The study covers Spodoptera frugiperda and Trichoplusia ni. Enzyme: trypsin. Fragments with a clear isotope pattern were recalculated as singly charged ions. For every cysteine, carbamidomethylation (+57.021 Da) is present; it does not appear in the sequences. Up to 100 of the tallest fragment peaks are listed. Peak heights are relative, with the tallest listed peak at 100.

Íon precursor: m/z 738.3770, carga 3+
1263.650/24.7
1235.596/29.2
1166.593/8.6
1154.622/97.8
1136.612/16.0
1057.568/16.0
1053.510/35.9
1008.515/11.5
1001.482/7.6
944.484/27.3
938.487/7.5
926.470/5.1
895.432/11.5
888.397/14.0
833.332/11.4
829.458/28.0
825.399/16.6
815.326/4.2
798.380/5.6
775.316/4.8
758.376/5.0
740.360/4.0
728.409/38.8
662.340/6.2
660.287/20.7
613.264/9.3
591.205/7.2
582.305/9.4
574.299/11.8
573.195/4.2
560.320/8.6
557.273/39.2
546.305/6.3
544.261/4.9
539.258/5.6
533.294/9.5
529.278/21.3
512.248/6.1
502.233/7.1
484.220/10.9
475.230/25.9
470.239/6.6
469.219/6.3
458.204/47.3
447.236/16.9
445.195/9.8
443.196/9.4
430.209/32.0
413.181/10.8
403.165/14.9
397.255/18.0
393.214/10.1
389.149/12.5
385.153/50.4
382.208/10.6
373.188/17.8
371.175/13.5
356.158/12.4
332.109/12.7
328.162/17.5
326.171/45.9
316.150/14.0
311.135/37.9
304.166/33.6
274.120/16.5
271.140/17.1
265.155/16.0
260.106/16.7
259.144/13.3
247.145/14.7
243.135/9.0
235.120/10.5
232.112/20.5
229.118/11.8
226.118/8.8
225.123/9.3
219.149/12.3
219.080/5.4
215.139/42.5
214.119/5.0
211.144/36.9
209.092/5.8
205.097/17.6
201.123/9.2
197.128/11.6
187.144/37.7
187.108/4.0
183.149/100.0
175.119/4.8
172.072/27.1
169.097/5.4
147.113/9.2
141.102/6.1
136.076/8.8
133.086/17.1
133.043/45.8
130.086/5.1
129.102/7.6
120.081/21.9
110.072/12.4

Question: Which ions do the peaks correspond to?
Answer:
| m/z | ion |
|---|---|
| 147.113 | y1 |
| 397.255 | y3 |
| 560.320 | y4 |
| 728.409 | y6 |
| 829.458 | y7 |
| 944.484 | y8 |
| 1057.568 | y9 |
| 1154.622 | y10 |
| 243.135 | b2 |
| 403.165 | b3 |
| 502.233 | b4 |
| 833.332 | b7 |
| 129.102 | y1-H2O |
| 130.086 | y1-NH3 |
| 926.470 | y8-H2O |
| 1136.612 | y10-H2O |
| 225.123 | b2-H2O |
| 385.153 | b3-H2O |
| 484.220 | b4-H2O |
| 613.264 | b5-H2O |
| 815.326 | b7-H2O |
| 215.139 | a2 |
| 316.150 | int VES |
| 326.171 | int PLD |
| 332.109 | int ESD |
| 373.188 | int LCV |
| 389.149 | int CVE |
| 445.195 | int ESDI |
| 469.219 | int PAYH |
| 582.305 | int PAYHL |
| 110.072 | imm. H |
| 133.043 | imm. C(cam) |
| 136.076 | imm. Y |

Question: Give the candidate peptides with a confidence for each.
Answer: ELCVESDILPLDTPAYHLK
Posterior probability: 0.99